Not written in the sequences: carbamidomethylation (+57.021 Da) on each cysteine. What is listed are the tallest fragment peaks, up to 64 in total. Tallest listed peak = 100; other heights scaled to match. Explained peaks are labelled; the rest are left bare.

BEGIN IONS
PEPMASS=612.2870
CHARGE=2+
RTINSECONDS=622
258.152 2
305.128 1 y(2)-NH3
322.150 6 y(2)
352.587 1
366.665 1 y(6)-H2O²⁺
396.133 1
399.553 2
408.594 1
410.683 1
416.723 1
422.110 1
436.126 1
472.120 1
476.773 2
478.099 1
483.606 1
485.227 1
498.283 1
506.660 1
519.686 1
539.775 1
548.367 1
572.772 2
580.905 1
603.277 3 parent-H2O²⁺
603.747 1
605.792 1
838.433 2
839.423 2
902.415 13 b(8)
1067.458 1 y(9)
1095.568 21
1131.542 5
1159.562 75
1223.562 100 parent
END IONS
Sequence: RGM(ox)IQGQDM(ox)R (about even, 60%)

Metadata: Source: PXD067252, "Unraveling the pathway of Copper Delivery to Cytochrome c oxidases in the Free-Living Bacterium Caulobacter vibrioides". The sample was sourced from Caulobacter vibrioides NA1000. Sample conditions: strain: NA1000; material: whole cells. The digestion used trypsin. The data come from timsTOF Pro.